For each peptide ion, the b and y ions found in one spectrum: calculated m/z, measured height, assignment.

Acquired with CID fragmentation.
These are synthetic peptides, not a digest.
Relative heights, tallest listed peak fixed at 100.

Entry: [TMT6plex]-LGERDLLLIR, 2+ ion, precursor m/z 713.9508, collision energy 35
343.254 6 b1
400.276 6 b2
401.287 6 y3
514.371 6 y4
529.318 18 b3
542.827 3 y9++
570.353 15 b8++
626.895 26 b9++
627.455 100 y5
685.419 24 b4
742.482 18 y6
800.446 68 b5
898.583 12 y7
1027.626 3 y8
1139.699 12 b8
1252.783 47 b9

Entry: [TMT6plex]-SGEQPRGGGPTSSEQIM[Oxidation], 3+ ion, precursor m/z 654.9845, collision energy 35
279.137 6 y2
407.196 2 y3
442.743 3 b6++
499.764 2 b8++
528.275 4 b9++
536.238 1 y4
623.271 26 y5
627.325 13 b11++
631.325 3 b4
666.814 2 y13++
670.841 13 b12++
710.303 2 y6
714.357 9 b13++
778.879 21 b14++
842.908 76 b15++
899.450 100 b16++

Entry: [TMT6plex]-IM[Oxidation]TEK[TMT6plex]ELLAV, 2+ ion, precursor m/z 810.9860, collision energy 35
343.254 8 b1
490.290 2 b2
539.323 3 b5++
591.337 4 b3
603.844 32 b6++
660.386 69 b7++
716.928 100 b8++
720.380 59 b4
752.446 90 b9++
901.592 8 y6
1030.635 3 y7
1077.638 1 b5
1131.682 5 y8
1278.718 6 y9

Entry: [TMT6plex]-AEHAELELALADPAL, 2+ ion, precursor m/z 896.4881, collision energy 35
300.192 7 y3
301.207 3 b1
415.219 3 y4
505.261 10 b7++
561.803 13 b8++
597.322 22 b9++
599.340 3 y6
653.864 15 b10++
670.377 2 y7
681.867 2 y13++
689.382 8 b11++
746.896 30 b12++
767.389 3 b5
783.461 32 y8
795.422 8 b13++
830.941 100 b14++
880.473 5 b6
1009.515 3 b7
1122.599 5 b8
1193.636 8 b9
1306.720 5 b10
1377.758 7 b11
1491.769 2 y14
1492.785 15 b12

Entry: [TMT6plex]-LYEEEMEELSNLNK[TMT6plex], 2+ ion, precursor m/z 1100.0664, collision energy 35
343.254 15 b1
376.276 19 y1
490.319 31 y2
506.318 23 b2
603.403 23 y3
635.360 50 b3
653.847 1 y9++
717.446 34 y4
718.369 10 y10++
764.403 50 b4
804.478 81 y5
893.445 91 b5
917.562 62 y6
928.943 2 y13++
1024.486 50 b6
1046.604 58 y7
1153.528 74 b7
1175.647 38 y8
1282.571 100 b8
1306.687 51 y9
1395.655 57 b9
1435.730 32 y10
1482.687 20 b10
1564.773 29 y11
1596.730 16 b11
1693.815 18 y12
1709.814 19 b12
1823.857 13 b13
1856.879 26 y13

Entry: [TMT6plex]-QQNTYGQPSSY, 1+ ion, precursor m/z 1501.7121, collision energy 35
486.287 3 b2
600.330 6 b3
701.378 10 b4
864.441 18 b5
921.463 14 b6
1049.521 100 b7
1146.574 1 b8
1233.606 9 b9
1320.638 10 b10

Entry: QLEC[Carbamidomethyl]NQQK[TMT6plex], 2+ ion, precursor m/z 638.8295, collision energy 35
242.150 5 b2
371.193 11 b3
376.276 100 y1
453.737 42 y5++
504.334 65 y2
518.258 32 y6++
531.223 10 b4
574.800 5 y7++
632.393 22 y3
645.266 1 b5
746.436 25 y4
773.325 8 b6
901.383 8 b7
906.466 22 y5
1035.509 23 y6

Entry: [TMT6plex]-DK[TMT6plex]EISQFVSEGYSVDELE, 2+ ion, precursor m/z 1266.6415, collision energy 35
691.314 1 y6
702.455 5 b2
746.924 9 b9++
811.445 13 b10++
831.498 14 b3
839.956 28 b11++
854.378 1 y7
911.399 3 y8
921.488 18 b12++
944.582 23 b4
965.004 14 b13++
1014.538 10 b14++
1031.614 7 b5
1040.442 2 y9
1072.052 100 b15++
1094.547 2 y17++
1127.474 11 y10
1136.573 90 b16++
1159.672 18 b6
1193.115 26 b17++
1226.542 7 y11
1306.741 25 b7
1373.611 1 y12
1405.809 48 b8
1492.841 10 b9
1588.701 1 y14
1621.884 20 b10
1678.905 6 b11
1701.785 2 y15
1841.969 9 b12
1929.001 2 b13

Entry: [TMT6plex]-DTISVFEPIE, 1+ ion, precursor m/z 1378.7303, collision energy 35
446.245 6 b2
487.240 1 y4
559.329 17 b3
646.361 21 b4
745.429 29 b5
892.498 37 b6
1021.540 100 b7
1118.593 3 b8
1231.677 8 b9

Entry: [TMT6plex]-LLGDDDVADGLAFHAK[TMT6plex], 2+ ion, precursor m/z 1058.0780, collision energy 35
343.254 5 b1
376.276 9 y1
447.313 11 y2
456.338 6 b2
513.360 3 b3
584.372 18 y3
628.387 22 b4
629.361 6 y10++
731.440 15 y4
743.414 33 b5
744.388 9 y12++
801.902 2 y13++
802.477 18 y5
830.412 2 y14++
834.925 2 b14++
858.441 44 b6
870.444 1 b15++
886.954 3 y15++
915.561 3 y6
957.509 20 b7
972.583 100 y7
1028.546 16 b8
1087.610 10 y8
1143.573 72 b9
1158.647 9 y9
1200.595 7 b10
1257.715 24 y10
1313.679 10 b11
1372.742 21 y11
1384.716 12 b12
1487.769 16 y12
1531.784 9 b13
1602.796 2 y13
1659.818 4 y14
1668.843 6 b14
1739.880 5 b15
1772.902 4 y15